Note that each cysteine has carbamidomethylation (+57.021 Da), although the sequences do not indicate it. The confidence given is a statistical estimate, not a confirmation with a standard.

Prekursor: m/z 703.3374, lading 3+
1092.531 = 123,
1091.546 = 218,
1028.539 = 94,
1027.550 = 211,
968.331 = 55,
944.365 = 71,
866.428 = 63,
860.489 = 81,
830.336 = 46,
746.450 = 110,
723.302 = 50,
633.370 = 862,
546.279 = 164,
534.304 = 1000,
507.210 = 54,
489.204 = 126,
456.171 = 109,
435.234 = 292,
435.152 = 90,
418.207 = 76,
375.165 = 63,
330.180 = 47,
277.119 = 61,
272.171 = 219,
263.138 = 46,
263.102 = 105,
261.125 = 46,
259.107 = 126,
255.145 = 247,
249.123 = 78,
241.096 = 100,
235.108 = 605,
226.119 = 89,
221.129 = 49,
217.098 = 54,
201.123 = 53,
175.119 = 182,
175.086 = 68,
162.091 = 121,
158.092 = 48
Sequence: [Acetyl]-FSETFSLYPQFM[Oxidation]FHLR
Conf.: 0.30
Peak annotations: y1-NH3 158.092 | a1 162.091 | y1 175.119 | a2 249.123 | b2-H2O 259.107 | b2 277.119 | b4-H2O 489.204 | b4 507.210 | y8 2+ 546.279 | b6-H2O 723.302 | y6 866.428 | y8-CH4SO 1027.550 | y8 1091.546

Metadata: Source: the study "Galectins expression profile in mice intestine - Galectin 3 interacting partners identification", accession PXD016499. The sample comes from Mus musculus. Sample details: strain: C57BL/6; material: jejunum enterocytes. Protein digestion was performed with trypsin. The technique used to fragment the peptides was HCD.